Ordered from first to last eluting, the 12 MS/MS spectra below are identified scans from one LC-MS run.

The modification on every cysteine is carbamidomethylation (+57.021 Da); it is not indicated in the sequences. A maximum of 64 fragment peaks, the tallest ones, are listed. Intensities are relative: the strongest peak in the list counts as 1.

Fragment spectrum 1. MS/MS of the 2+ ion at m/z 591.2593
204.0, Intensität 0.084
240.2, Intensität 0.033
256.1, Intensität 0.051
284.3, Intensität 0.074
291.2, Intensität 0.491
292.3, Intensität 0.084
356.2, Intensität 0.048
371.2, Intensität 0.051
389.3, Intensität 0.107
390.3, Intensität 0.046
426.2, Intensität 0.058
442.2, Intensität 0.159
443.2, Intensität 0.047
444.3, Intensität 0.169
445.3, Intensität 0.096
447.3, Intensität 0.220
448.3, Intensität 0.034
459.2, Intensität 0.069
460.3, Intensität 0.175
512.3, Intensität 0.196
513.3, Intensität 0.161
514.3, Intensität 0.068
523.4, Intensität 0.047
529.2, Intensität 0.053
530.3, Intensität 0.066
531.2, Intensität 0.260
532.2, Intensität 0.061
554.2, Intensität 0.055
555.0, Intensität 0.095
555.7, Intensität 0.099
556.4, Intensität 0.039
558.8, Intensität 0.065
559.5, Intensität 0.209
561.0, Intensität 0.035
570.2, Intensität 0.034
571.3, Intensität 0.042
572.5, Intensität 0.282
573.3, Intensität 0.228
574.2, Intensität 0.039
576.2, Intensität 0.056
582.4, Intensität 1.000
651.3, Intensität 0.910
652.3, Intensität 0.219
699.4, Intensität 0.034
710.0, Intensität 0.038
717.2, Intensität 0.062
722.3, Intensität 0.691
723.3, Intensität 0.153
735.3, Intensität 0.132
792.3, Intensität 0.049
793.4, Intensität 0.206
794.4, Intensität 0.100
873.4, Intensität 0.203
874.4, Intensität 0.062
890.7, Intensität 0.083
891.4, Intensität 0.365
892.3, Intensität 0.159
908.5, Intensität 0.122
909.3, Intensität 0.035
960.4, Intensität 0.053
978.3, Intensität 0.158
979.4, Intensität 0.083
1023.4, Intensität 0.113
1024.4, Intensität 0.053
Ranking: {"ASDDAAGM(ox)GVSGK": "99%"}
Peak labels:
- 256.1: b_3-H2O
- 291.2: y_3
- 371.2: b_4-H2O
- 389.3: b_4
- 442.2: b_5-H2O
- 443.2: b_5-H2O+i
- 447.3: y_5
- 448.3: y_5+i
- 460.3: b_5
- 512.3: y_11²⁺
- 531.2: b_6
- 532.2: b_6+i
- 555.7: y_12²⁺
- 570.2: b_7-H2O
- 576.2: y_6-H2O
- 582.4: parent-H2O²⁺
- 651.3: y_7
- 652.3: y_7+i
- 717.2: b_8-H2O
- 722.3: y_8
- 723.3: y_8+i
- 735.3: b_8
- 792.3: b_9
- 793.4: y_9
- 794.4: y_9+i
- 873.4: b_10-H2O
- 874.4: b_10-H2O+i
- 891.4: b_10
- 892.3: b_10+i
- 908.5: y_10
- 909.3: y_10+i
- 960.4: b_11-H2O
- 978.3: b_11
- 979.4: b_11+i
- 1023.4: y_11
- 1024.4: y_11+i

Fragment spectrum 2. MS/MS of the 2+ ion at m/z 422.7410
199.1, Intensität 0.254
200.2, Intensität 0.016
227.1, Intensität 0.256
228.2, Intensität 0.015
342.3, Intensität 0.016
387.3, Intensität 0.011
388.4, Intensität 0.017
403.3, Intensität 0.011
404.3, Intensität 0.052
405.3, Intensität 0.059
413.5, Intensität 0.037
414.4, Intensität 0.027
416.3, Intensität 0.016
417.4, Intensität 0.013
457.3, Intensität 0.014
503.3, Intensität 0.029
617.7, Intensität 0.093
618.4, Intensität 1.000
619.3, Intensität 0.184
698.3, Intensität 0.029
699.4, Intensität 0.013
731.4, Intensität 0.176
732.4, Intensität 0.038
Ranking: {"ILDDIQK": "99%"}
Peak labels:
- 199.1: a_2
- 227.1: b_2
- 503.3: y_4
- 618.4: y_5
- 619.3: y_5+i
- 698.3: b_6
- 699.4: b_6+i
- 731.4: y_6
- 732.4: y_6+i

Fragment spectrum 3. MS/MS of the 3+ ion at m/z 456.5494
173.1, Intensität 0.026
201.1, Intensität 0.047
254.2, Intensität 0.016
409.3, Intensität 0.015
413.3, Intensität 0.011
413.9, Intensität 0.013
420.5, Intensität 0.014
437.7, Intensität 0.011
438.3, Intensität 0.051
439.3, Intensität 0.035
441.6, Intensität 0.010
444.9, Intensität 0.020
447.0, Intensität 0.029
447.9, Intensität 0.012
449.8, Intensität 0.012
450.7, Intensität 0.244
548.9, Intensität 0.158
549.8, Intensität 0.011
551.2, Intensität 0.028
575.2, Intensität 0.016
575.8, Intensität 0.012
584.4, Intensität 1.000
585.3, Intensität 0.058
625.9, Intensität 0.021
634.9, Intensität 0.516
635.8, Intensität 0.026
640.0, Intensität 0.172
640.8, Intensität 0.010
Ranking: {"VTAPMTDKDMMK": "90%"}
Peak labels:
- 173.1: a_2
- 201.1: b_2
- 450.7: parent-H2O³⁺
- 548.9: y_9²⁺
- 584.4: y_10²⁺
- 625.9: y_11-H2O²⁺
- 634.9: y_11²⁺

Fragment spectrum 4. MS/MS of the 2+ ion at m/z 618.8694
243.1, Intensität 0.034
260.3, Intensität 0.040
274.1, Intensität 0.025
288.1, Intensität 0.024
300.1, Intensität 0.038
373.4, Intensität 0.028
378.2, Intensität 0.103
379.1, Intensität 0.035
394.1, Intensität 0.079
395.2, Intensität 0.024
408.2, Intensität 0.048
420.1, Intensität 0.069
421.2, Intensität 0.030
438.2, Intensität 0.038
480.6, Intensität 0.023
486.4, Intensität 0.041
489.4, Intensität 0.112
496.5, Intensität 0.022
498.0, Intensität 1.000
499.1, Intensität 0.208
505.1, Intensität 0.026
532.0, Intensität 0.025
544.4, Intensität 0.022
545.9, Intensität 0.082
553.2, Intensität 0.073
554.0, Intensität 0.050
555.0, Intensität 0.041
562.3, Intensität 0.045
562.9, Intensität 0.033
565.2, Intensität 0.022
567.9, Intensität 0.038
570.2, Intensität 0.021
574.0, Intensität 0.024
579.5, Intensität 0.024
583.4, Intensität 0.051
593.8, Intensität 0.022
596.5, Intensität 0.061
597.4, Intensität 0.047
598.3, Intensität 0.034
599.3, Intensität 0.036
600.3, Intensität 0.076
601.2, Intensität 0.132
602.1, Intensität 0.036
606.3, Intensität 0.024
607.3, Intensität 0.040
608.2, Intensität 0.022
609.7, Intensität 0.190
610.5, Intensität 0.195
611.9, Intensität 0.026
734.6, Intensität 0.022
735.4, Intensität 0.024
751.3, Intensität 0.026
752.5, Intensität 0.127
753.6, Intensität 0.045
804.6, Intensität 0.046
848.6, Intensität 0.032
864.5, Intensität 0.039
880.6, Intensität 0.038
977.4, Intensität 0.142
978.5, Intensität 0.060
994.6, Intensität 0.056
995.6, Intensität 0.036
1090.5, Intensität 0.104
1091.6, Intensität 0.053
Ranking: {"IENKEHLILK": "99%"}
Peak labels:
- 260.3: y_2
- 373.4: y_3
- 486.4: y_4
- 498.0: y_8²⁺
- 545.9: b_9²⁺
- 609.7: parent-H2O²⁺
- 735.4: y_6-NH3
- 751.3: b_6
- 752.5: y_6
- 753.6: y_6+i
- 864.5: b_7
- 880.6: y_7
- 977.4: b_8
- 978.5: b_8+i
- 994.6: y_8
- 995.6: y_8+i
- 1090.5: b_9
- 1091.6: b_9+i

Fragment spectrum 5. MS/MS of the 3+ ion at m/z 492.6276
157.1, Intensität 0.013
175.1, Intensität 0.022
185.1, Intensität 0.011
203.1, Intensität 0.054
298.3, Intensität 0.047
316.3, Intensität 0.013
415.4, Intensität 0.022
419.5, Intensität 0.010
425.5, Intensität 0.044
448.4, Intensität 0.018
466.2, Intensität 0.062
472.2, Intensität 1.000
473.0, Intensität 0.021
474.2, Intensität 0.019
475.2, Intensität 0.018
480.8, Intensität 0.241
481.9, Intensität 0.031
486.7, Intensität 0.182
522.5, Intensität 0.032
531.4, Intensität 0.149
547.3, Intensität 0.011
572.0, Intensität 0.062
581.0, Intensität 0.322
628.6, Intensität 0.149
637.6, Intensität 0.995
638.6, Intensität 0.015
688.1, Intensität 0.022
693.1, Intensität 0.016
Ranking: {"TTLVVKEGTVTLSK": "99%"}
Peak labels:
- 175.1: a_2
- 203.1: b_2
- 298.3: b_3-H2O
- 415.4: b_4
- 425.5: y_12³⁺
- 486.7: parent-H2O³⁺
- 522.5: y_10-H2O²⁺
- 531.4: y_10²⁺
- 572.0: y_11-H2O²⁺
- 581.0: y_11²⁺
- 628.6: y_12-H2O²⁺
- 637.6: y_12²⁺
- 688.1: y_13²⁺

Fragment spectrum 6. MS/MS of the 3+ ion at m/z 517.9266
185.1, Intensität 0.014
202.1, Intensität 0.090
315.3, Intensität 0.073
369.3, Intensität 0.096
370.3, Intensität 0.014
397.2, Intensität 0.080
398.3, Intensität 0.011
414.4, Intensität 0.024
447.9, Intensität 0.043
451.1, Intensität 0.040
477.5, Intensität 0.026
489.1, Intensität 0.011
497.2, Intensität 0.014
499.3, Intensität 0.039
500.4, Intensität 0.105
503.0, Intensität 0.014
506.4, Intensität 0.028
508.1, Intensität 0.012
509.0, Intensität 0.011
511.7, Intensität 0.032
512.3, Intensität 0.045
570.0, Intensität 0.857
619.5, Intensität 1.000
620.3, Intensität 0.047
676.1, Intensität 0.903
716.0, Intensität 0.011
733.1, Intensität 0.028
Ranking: {"SNLVDEDRIEFSK": "99%"}
Peak labels:
- 202.1: b_2
- 315.3: b_3
- 397.2: b_4-NH3
- 398.3: b_4-NH3+i
- 414.4: b_4
- 447.9: y_7²⁺
- 451.1: y_11³⁺
- 570.0: y_9²⁺
- 619.5: y_10²⁺
- 676.1: y_11²⁺
- 733.1: y_12²⁺

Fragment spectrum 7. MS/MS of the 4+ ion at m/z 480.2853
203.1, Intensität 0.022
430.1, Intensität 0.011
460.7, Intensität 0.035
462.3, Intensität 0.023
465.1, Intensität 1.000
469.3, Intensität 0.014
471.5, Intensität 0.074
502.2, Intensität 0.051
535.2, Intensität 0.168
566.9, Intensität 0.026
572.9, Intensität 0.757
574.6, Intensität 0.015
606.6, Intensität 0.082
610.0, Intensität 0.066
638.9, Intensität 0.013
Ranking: {"TTLVVKEGTVTLSKNISK": "90%"}
Peak labels:
- 203.1: b_2
- 465.1: b_9²⁺
- 502.2: y_14³⁺
- 535.2: y_15³⁺
- 572.9: y_16³⁺
- 606.6: y_17³⁺

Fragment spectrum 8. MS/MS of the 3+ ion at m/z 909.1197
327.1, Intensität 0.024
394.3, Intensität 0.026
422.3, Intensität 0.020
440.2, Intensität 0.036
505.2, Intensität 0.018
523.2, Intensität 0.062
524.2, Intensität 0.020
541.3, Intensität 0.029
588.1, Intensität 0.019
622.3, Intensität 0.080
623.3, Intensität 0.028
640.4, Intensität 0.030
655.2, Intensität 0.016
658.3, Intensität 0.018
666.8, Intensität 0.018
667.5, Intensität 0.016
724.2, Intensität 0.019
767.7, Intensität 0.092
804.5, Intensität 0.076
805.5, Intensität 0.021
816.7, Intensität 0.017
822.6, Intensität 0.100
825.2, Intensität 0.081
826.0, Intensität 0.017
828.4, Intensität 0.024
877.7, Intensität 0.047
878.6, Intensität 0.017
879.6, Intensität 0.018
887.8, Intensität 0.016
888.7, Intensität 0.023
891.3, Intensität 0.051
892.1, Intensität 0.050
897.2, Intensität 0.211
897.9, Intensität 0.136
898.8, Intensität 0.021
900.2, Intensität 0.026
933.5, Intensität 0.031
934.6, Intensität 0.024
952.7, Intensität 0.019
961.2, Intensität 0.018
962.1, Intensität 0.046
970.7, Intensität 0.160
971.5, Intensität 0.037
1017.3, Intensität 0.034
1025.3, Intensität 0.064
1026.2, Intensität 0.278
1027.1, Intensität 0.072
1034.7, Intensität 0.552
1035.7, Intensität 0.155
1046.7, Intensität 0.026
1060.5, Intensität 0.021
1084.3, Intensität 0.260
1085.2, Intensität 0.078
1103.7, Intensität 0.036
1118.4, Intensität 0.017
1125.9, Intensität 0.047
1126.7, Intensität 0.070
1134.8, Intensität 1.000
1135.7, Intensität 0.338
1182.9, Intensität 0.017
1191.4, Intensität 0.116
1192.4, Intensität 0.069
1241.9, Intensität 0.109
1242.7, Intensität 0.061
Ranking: {"ENTITVQQYDSNGTKLEGSAVEITK": "99%"}
Peak labels:
- 327.1: b_3-H2O
- 440.2: b_4-H2O
- 541.3: b_5-H2O
- 767.7: y_15²⁺
- 804.5: y_8
- 805.5: y_8+i
- 825.2: y_16²⁺
- 897.2: b_16²⁺
- 897.9: y_17-NH3²⁺ or y_17-H2O²⁺
- 933.5: y_9
- 970.7: y_18²⁺
- 1034.7: y_19²⁺
- 1046.7: y_10
- 1084.3: y_20²⁺
- 1134.8: y_21²⁺
- 1191.4: y_22²⁺
- 1241.9: y_23²⁺

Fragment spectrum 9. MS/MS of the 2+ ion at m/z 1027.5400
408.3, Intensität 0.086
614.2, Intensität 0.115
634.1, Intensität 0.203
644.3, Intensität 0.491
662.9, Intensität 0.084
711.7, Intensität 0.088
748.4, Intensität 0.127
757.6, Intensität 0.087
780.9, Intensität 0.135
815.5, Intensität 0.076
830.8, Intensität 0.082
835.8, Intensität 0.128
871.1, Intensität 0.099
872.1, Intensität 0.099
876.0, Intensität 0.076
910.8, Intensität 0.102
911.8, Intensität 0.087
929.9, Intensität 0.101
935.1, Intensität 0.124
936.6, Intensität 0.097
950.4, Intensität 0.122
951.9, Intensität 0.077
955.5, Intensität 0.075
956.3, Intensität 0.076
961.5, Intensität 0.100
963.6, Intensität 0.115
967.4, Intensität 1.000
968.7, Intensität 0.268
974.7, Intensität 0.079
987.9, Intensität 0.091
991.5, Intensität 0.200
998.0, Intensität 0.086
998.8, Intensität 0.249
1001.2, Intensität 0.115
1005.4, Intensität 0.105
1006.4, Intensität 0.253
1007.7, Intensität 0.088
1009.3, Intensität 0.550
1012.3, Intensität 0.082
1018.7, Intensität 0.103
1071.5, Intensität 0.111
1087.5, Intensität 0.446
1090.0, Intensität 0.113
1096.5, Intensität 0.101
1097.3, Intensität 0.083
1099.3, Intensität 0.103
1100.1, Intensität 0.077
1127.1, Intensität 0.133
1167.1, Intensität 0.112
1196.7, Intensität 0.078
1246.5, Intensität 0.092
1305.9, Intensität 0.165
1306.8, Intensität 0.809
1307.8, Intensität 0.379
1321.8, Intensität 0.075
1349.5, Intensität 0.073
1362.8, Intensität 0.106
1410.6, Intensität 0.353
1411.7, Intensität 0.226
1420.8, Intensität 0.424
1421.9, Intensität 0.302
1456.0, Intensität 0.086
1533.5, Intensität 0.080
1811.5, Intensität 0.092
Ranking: {"YEDLINPIEPIIPSESPK": "90%"}
Peak labels:
- 408.3: b_3
- 634.1: b_5
- 644.3: y_6
- 748.4: b_6
- 757.6: y_7
- 950.4: y_9-NH3
- 967.4: y_9
- 1018.7: parent-H2O²⁺
- 1087.5: b_9
- 1096.5: y_10
- 1306.8: y_12
- 1307.8: y_12+i
- 1410.6: b_12
- 1411.7: b_12+i
- 1420.8: y_13
- 1421.9: y_13+i

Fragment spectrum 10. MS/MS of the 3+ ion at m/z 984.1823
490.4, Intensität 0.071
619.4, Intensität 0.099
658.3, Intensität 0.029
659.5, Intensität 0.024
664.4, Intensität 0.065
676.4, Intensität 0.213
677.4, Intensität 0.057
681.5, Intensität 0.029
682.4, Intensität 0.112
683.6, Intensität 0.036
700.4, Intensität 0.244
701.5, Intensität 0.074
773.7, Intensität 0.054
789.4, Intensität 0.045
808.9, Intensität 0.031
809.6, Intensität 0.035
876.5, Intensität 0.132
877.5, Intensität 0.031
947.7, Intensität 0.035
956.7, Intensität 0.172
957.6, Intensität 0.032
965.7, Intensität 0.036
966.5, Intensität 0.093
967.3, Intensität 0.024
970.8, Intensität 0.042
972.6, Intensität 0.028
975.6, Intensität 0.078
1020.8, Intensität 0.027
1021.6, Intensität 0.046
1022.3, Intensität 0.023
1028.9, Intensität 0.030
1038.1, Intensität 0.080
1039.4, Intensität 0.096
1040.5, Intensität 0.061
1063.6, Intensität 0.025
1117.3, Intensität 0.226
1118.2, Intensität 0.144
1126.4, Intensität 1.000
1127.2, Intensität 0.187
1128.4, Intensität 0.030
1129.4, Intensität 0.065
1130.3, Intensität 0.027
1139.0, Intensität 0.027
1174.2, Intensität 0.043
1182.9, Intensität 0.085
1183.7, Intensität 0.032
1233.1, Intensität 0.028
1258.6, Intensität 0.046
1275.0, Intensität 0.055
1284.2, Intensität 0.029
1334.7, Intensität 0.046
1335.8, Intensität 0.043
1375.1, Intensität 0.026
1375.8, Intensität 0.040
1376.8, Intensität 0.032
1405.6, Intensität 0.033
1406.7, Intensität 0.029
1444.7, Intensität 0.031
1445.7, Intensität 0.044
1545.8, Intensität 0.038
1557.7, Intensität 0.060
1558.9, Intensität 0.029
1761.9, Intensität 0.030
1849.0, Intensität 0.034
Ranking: {"GLDVTTLPLEPVVAPSVESAVSLGESNNR": "99%"}
Peak labels:
- 490.4: y_4
- 619.4: y_5
- 658.3: y_6-H2O
- 676.4: y_6
- 677.4: y_6+i
- 681.5: y_13²⁺
- 682.4: b_7-H2O
- 683.6: b_7-H2O+i
- 700.4: b_7
- 701.5: b_7+i
- 773.7: y_15²⁺
- 789.4: y_7
- 808.9: y_16²⁺
- 876.5: y_8
- 877.5: y_8+i
- 956.7: y_19²⁺
- 975.6: y_9
- 1038.1: b_21²⁺
- 1039.4: b_10
- 1040.5: b_10+i
- 1117.3: y_22-H2O²⁺
- 1126.4: y_22²⁺
- 1129.4: b_23-H2O²⁺
- 1182.9: y_23²⁺
- 1334.7: b_13
- 1335.8: b_13+i
- 1545.8: y_15

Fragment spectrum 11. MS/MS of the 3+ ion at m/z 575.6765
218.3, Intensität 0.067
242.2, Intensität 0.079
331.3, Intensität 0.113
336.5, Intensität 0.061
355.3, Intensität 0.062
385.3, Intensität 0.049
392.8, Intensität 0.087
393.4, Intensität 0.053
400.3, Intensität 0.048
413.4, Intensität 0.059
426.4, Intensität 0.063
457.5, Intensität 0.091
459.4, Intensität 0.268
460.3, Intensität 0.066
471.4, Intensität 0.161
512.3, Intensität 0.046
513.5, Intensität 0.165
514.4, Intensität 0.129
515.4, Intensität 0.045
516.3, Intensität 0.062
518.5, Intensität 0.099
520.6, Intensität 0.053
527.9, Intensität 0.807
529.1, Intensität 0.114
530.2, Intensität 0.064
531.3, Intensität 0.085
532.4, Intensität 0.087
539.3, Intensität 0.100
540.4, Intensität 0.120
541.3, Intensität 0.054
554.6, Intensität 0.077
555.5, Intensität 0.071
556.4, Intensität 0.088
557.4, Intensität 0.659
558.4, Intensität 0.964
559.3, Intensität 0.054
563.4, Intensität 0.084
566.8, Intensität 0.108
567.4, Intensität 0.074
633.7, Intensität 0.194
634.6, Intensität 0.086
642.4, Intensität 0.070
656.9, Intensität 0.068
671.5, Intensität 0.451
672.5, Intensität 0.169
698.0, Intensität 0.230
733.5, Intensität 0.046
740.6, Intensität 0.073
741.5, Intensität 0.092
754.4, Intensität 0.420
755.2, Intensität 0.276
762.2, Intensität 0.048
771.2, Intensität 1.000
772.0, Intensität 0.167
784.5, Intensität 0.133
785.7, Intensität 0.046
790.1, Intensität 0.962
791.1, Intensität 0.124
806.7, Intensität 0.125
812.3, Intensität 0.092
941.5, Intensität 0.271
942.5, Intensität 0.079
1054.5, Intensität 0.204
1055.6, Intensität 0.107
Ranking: {"LADIKEAAELVLQIAK": "98%"}
Peak labels:
- 218.3: y_2
- 331.3: y_3
- 392.8: y_7²⁺
- 413.4: b_4
- 457.5: y_8²⁺
- 459.4: y_4
- 460.3: y_4+i
- 471.4: b_9²⁺
- 527.9: b_10²⁺
- 633.7: b_12²⁺
- 642.4: a_6
- 656.9: y_12²⁺
- 671.5: y_6
- 672.5: y_6+i
- 698.0: b_13²⁺
- 741.5: b_7
- 754.4: b_14²⁺
- 771.2: y_14²⁺
- 784.5: y_7
- 785.7: y_7+i
- 790.1: b_15²⁺
- 806.7: y_15²⁺
- 812.3: b_8
- 941.5: b_9
- 942.5: b_9+i
- 1054.5: b_10

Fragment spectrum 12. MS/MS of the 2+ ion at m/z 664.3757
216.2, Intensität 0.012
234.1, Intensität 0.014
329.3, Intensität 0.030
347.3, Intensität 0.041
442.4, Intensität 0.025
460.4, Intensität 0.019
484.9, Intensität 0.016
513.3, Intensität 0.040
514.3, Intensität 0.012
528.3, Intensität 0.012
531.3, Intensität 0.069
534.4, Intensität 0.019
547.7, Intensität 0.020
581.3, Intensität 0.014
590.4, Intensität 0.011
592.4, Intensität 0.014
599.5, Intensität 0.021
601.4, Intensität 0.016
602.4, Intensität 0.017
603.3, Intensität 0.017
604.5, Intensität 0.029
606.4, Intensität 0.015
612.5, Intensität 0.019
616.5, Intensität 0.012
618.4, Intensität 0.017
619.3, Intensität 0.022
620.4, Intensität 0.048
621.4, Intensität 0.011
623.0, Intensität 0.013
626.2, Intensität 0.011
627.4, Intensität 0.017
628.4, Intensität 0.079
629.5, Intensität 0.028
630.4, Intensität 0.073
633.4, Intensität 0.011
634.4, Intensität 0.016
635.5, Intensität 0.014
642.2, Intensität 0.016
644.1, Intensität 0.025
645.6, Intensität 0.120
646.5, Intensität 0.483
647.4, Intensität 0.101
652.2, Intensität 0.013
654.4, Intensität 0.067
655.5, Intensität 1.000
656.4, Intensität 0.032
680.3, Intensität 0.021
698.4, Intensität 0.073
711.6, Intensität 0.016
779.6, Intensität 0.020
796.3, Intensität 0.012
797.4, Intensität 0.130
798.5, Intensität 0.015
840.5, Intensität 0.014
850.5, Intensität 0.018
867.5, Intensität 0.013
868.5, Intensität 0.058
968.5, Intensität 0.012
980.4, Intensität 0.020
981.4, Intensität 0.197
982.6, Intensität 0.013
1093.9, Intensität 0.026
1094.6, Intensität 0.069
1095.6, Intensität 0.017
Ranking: {"EIVQEVVALLNT": "99%"}
Peak labels:
- 329.3: y_3-H2O
- 347.3: y_3
- 513.3: y_5-H2O
- 531.3: y_5
- 599.5: b_5
- 630.4: y_6
- 655.5: parent-H2O²⁺
- 680.3: b_6-H2O
- 698.4: b_6
- 797.4: b_7
- 798.5: b_7+i
- 868.5: b_8
- 981.4: b_9
- 982.6: b_9+i
- 1094.6: b_10
- 1095.6: b_10+i

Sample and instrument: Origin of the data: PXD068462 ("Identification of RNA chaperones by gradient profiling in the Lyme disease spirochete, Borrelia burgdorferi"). The material is from Borreliella burgdorferi. Sample details: run type: fraction series; strain: B31-5A4; material: cell lysate; medium: BSK-II medium; extract: glycerol gradient 10-40% fraction; fraction: fraction 2. Peptides were generated by digestion with trypsin. Instrument: LTQ Orbitrap Velos; fragmentation: CID. Fragment m/z values are accurate only to about 0.5.